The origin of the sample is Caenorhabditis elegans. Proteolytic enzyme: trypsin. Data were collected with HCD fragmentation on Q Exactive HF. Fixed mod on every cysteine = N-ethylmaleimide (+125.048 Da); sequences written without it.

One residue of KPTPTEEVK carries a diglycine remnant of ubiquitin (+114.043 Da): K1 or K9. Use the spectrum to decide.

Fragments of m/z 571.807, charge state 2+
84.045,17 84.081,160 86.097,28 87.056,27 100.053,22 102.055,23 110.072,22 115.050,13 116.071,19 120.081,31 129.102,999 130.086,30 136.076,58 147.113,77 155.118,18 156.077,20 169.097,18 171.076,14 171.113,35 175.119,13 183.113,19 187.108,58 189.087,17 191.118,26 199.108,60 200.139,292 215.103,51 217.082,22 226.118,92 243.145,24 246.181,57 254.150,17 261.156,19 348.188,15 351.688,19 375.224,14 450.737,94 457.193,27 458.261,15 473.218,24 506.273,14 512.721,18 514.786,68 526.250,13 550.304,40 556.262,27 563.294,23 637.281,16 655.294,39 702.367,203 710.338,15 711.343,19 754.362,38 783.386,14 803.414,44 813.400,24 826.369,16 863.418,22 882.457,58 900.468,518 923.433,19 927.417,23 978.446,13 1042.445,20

It is K1, and not K9, that fits y8^2+ at 450.737, y6 at 702.367 and y8 at 900.468. The site is K1, that is, K[+114.0429]PTPTEEVK.

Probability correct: 0.99
Annotation: immonium E-H2O at 84.045 | immonium K-NH3 at 84.081 | immonium E at 102.055 | y1-H2O at 129.102 | y1-NH3 at 130.086 | y1 at 147.113 | y2 at 246.181 | y6^2+ at 351.688 | y3 at 375.224 | y8^2+ at 450.737 | int. PTEE at 457.193 | int. PTPTE at 526.250 | int. PTEEV at 556.262 | parent-NH3^2+ at 563.294 | int. PTPTEE at 655.294 | y6 at 702.367 | y7 at 803.414 | y8-H2O at 882.457 | y8 at 900.468